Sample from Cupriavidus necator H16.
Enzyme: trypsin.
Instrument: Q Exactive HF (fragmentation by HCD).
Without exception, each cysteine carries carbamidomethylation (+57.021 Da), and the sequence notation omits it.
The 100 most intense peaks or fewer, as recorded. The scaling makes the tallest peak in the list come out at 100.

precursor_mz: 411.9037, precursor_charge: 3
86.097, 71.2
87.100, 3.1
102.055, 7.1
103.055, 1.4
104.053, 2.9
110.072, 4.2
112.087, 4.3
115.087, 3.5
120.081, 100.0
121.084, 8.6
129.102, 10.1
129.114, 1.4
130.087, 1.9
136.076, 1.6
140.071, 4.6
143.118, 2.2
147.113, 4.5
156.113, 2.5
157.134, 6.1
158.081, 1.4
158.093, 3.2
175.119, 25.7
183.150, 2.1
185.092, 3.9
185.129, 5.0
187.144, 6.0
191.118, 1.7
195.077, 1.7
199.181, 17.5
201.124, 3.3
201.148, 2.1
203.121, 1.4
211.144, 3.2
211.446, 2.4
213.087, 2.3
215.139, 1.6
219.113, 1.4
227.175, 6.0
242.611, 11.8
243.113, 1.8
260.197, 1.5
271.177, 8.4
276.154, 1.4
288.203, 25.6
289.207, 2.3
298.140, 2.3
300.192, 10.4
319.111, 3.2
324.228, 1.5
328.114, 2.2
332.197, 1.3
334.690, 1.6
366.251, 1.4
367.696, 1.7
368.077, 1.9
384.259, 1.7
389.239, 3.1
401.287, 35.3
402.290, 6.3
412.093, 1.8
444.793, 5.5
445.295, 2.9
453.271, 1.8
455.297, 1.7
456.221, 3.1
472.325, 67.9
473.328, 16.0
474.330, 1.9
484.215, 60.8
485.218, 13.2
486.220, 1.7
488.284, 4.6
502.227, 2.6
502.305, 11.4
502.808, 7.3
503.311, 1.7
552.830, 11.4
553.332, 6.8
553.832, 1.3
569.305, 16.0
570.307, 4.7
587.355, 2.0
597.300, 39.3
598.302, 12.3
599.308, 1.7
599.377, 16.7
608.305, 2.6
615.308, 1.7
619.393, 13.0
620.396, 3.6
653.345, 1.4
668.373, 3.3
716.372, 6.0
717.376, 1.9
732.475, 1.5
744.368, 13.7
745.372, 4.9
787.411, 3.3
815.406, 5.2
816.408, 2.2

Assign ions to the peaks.
175.119 (y1), 288.203 (y2), 401.287 (y3), 201.148 (y3++), 472.325 (y4), 619.393 (y5), 732.475 (y6), 444.793 (y7++), 502.305 (y8++), 552.830 (y9++), 502.227 (b4), 615.308 (b5), 158.093 (y1-NH3), 271.177 (y2-NH3), 384.259 (y3-NH3), 455.297 (y4-NH3), 213.087 (b2-H2O), 328.114 (b3-H2O), 484.215 (b4-H2O), 242.611 (b4-H2O++), 597.300 (b5-H2O), 744.368 (b6-H2O), 815.406 (b7-H2O), 102.055 (a1), 157.134 (int AL-CO), 185.129 (int AL), 191.118 (int FA-CO), 199.181 (int LI-CO), 219.113 (int FA), 227.175 (int LI), 332.197 (int LFA), 86.097 (immonium L/I), 112.087 (immonium R-NH3), 120.081 (immonium F), 129.114 (immonium R), 87.100 (immonium L/I 13C), 121.084 (immonium F 13C), 243.113 (b4-H2O++ 13C), 289.207 (y2 13C), 402.290 (y3 13C), 445.295 (y7++ 13C), 473.328 (y4 13C), 474.330 (y4 13C2), 485.218 (b4-H2O 13C), 486.220 (b4-H2O 13C2), 502.808 (y8++ 13C), 503.311 (y8++ 13C2), 553.332 (y9++ 13C), 553.832 (y9++ 13C2), 598.302 (b5-H2O 13C), 599.308 (b5-H2O 13C2), 620.396 (y5 13C), 745.372 (b6-H2O 13C), 816.408 (b7-H2O 13C)

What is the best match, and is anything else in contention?
ETDRLFALIR (almost certain, 99%)

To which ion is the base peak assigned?
m/z 120.081 represents immonium F, namely the immonium ion of phenylalanine.